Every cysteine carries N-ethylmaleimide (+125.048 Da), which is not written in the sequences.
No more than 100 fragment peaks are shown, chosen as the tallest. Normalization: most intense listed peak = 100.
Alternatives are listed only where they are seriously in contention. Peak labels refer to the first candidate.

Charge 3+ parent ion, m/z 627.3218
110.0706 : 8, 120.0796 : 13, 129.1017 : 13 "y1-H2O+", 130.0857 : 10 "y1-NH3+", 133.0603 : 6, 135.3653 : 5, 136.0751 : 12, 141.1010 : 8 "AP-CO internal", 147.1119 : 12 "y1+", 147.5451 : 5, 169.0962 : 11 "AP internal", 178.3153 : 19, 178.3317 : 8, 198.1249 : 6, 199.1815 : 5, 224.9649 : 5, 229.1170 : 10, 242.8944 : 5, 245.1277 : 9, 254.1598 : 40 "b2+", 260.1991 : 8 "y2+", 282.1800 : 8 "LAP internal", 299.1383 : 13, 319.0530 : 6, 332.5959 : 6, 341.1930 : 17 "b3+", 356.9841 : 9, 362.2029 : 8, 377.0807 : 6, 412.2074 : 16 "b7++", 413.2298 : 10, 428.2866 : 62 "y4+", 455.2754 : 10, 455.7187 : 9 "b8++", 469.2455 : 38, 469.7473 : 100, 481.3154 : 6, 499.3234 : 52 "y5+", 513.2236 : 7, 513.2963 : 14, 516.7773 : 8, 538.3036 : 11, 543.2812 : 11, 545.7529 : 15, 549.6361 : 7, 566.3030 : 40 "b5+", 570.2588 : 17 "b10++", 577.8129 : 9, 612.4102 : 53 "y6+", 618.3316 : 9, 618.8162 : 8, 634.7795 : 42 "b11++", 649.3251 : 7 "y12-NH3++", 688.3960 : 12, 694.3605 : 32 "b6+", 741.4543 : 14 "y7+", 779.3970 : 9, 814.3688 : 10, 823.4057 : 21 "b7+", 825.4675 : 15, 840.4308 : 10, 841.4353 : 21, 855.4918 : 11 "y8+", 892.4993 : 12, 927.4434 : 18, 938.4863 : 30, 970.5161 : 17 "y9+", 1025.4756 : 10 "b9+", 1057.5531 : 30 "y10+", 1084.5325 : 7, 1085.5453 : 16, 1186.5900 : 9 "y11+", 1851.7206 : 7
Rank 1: RPSPQQESDNELAPAIK (99%)
Intensity explained: 49%
Bond coverage: 13 of 16
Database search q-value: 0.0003

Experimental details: Species listed for the study: Yarrowia lipolytica and Rhodotorula toruloides. Sample details: strain: IFO0880; material: cells; method: label-free data-dependent acquisition, Orbitrap Fusion Lumos. Digestion of the proteins employed trypsin. Ion dissociation was performed by HCD.